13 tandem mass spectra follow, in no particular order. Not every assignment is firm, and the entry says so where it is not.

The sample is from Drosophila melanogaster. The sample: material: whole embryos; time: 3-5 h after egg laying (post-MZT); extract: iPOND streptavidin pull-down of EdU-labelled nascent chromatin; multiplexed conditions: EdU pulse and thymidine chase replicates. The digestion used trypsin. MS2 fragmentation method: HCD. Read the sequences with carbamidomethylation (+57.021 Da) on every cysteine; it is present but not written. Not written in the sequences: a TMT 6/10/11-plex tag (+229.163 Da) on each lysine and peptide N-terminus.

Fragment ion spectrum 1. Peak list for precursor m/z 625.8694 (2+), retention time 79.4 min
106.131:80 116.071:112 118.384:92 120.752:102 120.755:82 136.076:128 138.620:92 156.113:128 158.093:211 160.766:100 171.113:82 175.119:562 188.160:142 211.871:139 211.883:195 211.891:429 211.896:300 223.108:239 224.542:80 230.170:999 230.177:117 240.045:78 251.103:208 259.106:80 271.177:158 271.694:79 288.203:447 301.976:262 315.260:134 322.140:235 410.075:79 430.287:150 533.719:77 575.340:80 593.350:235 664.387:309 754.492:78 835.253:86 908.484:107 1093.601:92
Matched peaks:
175.119,y1
288.203,y2
908.484,y8
430.287,b2
593.350,b3
664.387,b4
158.093,y1-NH3
271.177,y2-NH3
575.340,b3-H2O
315.260,a1
322.140,int(SYA)
136.076,Imm-Y
230.170,whole tag
Proposed peptide: ISYALGEIR (confident, 99%)
Formula: C54[13C]4H96N13[15N]O16
Precursor error: +0.7 ppm
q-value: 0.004
Taxon: Drosophila melanogaster

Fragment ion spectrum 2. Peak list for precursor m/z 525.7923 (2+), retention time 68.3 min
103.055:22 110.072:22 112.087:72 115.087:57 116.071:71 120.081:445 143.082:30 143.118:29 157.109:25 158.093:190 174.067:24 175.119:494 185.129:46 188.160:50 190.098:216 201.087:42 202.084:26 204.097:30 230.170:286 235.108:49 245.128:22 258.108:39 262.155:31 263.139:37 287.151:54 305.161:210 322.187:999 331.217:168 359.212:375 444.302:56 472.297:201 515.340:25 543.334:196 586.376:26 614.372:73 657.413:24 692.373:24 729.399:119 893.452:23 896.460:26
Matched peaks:
175.119,y1
322.187,y2
692.373,y6
359.212,b1
472.297,b2
543.334,b3
614.372,b4
729.399,b5
157.109,y1-H2O
158.093,y1-NH3
305.161,y2-NH3
331.217,a1
444.302,a2
515.340,a3
586.376,a4
115.087,int(AA-CO)
143.082,int(AA)
185.129,int(IA)
258.108,int(AAD)
112.087,Imm-R-NH3
120.081,Imm-F
230.170,whole tag
Proposed peptide: EIAADFR (confident, 99%)
Formula: C44[13C]4H76N11[15N]O14
Precursor error: -0.8 ppm
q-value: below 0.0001
Taxon: Drosophila melanogaster

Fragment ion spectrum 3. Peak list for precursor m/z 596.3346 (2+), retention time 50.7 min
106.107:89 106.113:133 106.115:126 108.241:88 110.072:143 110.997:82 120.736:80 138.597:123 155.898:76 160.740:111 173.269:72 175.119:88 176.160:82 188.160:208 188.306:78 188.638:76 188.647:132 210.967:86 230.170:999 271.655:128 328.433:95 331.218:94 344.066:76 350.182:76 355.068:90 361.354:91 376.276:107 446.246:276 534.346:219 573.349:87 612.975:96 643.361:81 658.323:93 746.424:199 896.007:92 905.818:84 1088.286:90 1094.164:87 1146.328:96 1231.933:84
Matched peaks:
376.276,y1
534.346,y3
746.424,y5
331.218,b1
446.246,b2
658.323,b4
230.170,whole tag
Proposed peptide: TDPDASK (likely, 80%)

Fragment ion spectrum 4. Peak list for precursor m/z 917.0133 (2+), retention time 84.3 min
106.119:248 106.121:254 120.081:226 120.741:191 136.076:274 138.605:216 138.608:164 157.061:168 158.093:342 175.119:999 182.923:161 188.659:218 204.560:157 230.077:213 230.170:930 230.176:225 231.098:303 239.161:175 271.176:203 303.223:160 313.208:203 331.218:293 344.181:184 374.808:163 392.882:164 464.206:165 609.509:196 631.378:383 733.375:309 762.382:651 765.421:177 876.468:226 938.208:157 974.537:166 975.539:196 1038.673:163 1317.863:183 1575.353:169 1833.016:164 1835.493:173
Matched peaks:
175.119,y1
631.378,y5
331.218,b1
762.382,b5
974.537,b7
158.093,y1-NH3
271.176,y2-NH3
303.223,a1
1833.016,p
344.181,int(TEL)
230.170,whole tag
975.539,b7 iso1
Proposed peptide: TNSTELVLDTELLR (probable, 90%)
Formula: C76[13C]4H138N19[15N]O28
Precursor error: +1.4 ppm
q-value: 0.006

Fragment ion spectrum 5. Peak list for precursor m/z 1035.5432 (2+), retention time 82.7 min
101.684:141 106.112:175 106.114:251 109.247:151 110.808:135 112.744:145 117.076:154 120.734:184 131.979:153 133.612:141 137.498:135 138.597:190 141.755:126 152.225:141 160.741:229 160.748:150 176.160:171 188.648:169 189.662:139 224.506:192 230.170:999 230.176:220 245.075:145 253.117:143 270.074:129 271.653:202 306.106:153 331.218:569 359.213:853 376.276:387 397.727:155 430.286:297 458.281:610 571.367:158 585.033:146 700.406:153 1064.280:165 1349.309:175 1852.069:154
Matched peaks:
376.276,y1
359.213,b1
458.281,b2
571.367,b3
700.406,b4
331.218,a1
430.286,a2
230.170,whole tag
Proposed peptide: EVIEFGGENIDFDK (probable, 90%)
Formula: C88[13C]8H146N18[15N]2O30
Precursor error: -0.2 ppm
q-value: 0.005
Taxon: Drosophila melanogaster

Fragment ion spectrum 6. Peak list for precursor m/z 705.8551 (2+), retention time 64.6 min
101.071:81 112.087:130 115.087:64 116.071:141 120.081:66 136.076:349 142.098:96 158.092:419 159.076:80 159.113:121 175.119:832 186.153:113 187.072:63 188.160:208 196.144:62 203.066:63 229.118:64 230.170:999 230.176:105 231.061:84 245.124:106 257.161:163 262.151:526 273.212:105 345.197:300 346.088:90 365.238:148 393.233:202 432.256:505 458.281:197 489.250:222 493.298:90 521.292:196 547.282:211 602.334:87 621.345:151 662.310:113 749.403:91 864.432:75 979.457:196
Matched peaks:
175.119,y1
432.256,y4
547.282,y5
662.310,y6
393.233,b1
521.292,b2
749.403,b4
864.432,b5
979.457,b6
158.092,y1-NH3
257.161,y2-NH3
365.238,a1
493.298,a2
159.076,int(AS)
187.072,int(DA)
203.066,int(DD-CO)
229.118,int(LD)
231.061,int(DD)
346.088,int(DDD)
101.071,Imm-Q
112.087,Imm-R-NH3
136.076,Imm-Y
230.170,whole tag
Proposed peptide: YQLDDDASVR (confident, 99%)
Formula: C57[13C]4H96N15[15N]O22
Precursor error: -2.3 ppm
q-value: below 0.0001
Taxon: Drosophila melanogaster

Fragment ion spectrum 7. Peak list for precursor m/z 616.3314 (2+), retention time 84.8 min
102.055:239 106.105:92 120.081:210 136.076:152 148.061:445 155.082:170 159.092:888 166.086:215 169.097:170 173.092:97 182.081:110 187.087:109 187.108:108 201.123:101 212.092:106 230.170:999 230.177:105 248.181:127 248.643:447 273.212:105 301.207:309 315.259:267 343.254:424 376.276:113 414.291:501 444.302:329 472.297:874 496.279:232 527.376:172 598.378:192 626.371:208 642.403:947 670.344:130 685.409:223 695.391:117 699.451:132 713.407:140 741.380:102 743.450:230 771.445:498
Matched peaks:
148.061,y1
301.207,b1
414.291,b2
527.376,b3
642.403,b4
771.445,b5
273.212,a1
743.450,a5
102.055,Imm-E
230.170,whole tag
Proposed peptide: ALIDEIEAE (probable, 90%)
Formula: C51[13C]4H91N10[15N]O20
Precursor error: -5.2 ppm
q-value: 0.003
Taxon: Drosophila melanogaster

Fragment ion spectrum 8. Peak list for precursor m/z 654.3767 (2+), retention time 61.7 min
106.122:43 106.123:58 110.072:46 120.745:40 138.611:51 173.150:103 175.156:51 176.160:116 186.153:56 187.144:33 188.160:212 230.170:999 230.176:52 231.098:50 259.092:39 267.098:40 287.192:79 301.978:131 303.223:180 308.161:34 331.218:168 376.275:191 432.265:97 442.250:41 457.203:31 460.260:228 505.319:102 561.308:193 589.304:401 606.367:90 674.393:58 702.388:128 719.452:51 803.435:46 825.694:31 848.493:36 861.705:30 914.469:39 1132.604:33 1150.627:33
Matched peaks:
376.275,y1
505.319,y2
606.367,y3
719.452,y4
848.493,y5
331.218,b1
460.260,b2
589.304,b3
702.388,b4
803.435,b5
442.250,b2-H2O
914.469,b6-H2O
303.223,a1
432.265,a2
561.308,a3
674.393,a4
231.098,int(TE)
259.092,int(EE)
230.170,whole tag
Proposed peptide: TEELTEK (confident, 99%)
Formula: C51[13C]8H100N10[15N]2O20
Precursor error: +0.2 ppm
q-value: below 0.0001
Taxon: Drosophila melanogaster

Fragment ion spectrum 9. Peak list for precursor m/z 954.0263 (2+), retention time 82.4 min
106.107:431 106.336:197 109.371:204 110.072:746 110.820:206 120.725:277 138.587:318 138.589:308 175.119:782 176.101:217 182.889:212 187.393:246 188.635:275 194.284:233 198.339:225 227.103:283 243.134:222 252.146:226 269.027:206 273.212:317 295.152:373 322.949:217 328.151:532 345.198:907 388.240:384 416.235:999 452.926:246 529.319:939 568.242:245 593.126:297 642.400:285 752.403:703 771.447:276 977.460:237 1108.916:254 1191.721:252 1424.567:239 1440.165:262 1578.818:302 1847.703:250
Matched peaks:
175.119,y1
752.403,y6
345.198,b1
416.235,b2
529.319,b3
642.400,b4
771.447,b5
295.152,y2-NH3
388.240,a2
227.103,int(PE)
243.134,int(LE)
328.151,int(PET)
110.072,Imm-H
Proposed peptide: DAILEIVGDPETLHR (confident, 99%)
Formula: C81[13C]4H140N21[15N]O27
Precursor error: +0.9 ppm
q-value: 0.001
Taxon: Drosophila melanogaster

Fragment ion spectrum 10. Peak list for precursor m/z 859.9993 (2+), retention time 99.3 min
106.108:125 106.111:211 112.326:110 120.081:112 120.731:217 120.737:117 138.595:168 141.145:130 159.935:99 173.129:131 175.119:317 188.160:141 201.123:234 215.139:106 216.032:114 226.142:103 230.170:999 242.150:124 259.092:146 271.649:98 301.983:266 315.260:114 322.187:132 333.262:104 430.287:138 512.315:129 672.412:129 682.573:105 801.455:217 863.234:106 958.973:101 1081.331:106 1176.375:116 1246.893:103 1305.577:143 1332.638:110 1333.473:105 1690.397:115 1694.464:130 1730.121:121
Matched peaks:
175.119,y1
322.187,y2
430.287,b2
672.412,b4
801.455,b5
315.260,a1
120.081,Imm-F
230.170,whole tag
Proposed peptide: ISLEEILQLEFR (probable, 90%)
Formula: C76[13C]4H132N17[15N]O23
Precursor error: +1.3 ppm
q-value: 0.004
Taxon: Drosophila melanogaster

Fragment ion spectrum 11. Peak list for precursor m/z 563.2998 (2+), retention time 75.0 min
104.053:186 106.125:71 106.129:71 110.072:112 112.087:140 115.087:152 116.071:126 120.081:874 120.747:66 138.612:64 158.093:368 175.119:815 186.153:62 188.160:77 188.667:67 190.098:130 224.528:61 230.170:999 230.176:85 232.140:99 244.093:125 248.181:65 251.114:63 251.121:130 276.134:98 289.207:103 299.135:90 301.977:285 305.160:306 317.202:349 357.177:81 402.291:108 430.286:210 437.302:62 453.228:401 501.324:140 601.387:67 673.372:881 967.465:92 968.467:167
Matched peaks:
175.119,y1
453.228,y3
317.202,b1
430.286,b2
501.324,b3
673.372,b5
158.093,y1-NH3
305.160,y2-NH3
289.207,a1
402.291,a2
244.093,int(AGD)
357.177,int(IAGD)
104.053,Imm-M
112.087,Imm-R-NH3
120.081,Imm-F
230.170,whole tag
Proposed peptide: SIAGDMFR (probable, 95%)
Formula: C46[13C]4H81N12[15N]O14S
Precursor error: -0.1 ppm
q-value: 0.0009
Taxon: Drosophila melanogaster

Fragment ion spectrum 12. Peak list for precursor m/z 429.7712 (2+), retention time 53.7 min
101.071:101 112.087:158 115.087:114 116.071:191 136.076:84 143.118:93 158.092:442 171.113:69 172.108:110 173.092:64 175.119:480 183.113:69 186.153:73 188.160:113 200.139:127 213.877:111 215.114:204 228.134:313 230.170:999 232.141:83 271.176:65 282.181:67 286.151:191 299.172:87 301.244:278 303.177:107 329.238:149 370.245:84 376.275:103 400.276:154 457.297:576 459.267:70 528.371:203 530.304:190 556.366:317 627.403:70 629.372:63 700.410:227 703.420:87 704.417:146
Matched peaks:
175.119,y1
303.177,y3
459.267,y5
400.276,b2
457.297,b3
556.366,b4
158.092,y1-NH3
286.151,y3-NH3
528.371,a4
228.134,int(VGA)
112.087,Imm-R-NH3
230.170,whole tag
Proposed peptide: LGGVGAR (likely, 70%) / LGGVAGR (unlikely, 5%)

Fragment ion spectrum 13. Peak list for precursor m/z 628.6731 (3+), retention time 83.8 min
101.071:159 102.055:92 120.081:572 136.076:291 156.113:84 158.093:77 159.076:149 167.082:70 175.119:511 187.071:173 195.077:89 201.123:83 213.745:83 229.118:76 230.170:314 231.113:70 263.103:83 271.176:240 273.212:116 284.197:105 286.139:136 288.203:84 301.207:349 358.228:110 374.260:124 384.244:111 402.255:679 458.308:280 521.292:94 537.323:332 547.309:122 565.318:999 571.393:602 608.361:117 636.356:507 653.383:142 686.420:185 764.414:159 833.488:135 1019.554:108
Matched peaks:
175.119,y1
288.203,y2
458.308,y4
571.393,y5
686.420,y6
833.488,y7
1019.554,y9
301.207,b1
402.255,b2
565.318,b3
636.356,b4
764.414,b5
158.093,y1-NH3
271.176,y2-NH3
384.244,b2-H2O
547.309,b3-H2O
273.212,a1
374.260,a2
537.323,a3
608.361,a4
159.076,int(TG)
187.071,int(GE)
201.123,int(DL-CO)
229.118,int(DL)
263.103,int(FD)
284.197,int(LGL)
286.139,int(DLG)
101.071,Imm-Q
102.055,Imm-E
120.081,Imm-F
136.076,Imm-Y
230.170,whole tag
Proposed peptide: ATYAQTGEFDLGLIR (confident, 99%)
Formula: C82[13C]4H135N20[15N]O26
Precursor error: -0.9 ppm
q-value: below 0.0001
Taxon: Drosophila melanogaster